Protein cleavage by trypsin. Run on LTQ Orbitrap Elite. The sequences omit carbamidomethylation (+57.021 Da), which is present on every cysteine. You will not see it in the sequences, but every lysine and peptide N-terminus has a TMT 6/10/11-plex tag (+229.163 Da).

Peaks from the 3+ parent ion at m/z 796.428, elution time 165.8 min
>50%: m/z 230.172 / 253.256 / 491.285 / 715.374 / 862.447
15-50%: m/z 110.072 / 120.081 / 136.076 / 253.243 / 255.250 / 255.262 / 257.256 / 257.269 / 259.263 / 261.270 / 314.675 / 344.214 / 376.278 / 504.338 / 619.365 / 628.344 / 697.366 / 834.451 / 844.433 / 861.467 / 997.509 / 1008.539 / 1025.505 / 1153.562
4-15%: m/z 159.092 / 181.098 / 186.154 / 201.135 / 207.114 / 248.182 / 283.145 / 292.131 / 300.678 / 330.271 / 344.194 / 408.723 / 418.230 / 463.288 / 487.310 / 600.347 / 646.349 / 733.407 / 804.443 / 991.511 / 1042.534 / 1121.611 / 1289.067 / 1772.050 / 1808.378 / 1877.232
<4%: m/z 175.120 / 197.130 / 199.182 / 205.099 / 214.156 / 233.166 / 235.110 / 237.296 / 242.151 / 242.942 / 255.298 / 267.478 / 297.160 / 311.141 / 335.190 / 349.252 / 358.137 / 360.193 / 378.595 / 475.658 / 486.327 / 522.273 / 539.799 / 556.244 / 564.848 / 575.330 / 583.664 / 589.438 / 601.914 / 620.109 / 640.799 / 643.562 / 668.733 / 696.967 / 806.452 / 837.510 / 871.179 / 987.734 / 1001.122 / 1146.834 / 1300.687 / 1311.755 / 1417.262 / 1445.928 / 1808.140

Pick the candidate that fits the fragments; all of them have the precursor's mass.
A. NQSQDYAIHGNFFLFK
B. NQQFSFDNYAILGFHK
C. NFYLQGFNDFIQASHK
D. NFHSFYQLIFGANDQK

Select D (NFHSFYQLIFGANDQK). Counting the matched b and y ions gives 2 for A, 2 for B, 3 for C and 16 for D.

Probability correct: 99%
Marked peaks: H immonium at 110.072, F immonium at 120.081, Y immonium at 136.076, internal FG at 205.099, internal SF-CO at 207.114, internal QL-CO at 214.156, intact tag at 230.172, internal SF at 235.110, internal QL at 242.151, internal FY-CO at 283.145, internal YQ at 292.131, internal FY at 311.141, b3++ at 314.675, b1 at 344.214, internal NDQ at 358.137, y1 at 376.278, a2 at 463.288, y2-H2O at 486.327, y2-NH3 at 487.310, b2 at 491.285, y2 at 504.338, a3 at 600.347, y3 at 619.365, b3 at 628.344, b4-H2O at 697.366, b4 at 715.374, y4 at 733.407, y5 at 804.443, a5 at 834.451, b5-H2O at 844.433, y6 at 861.467, b5 at 862.447, y7-NH3 at 991.511, a6 at 997.509, y7 at 1008.539, b6 at 1025.505, y8 at 1121.611, b7 at 1153.562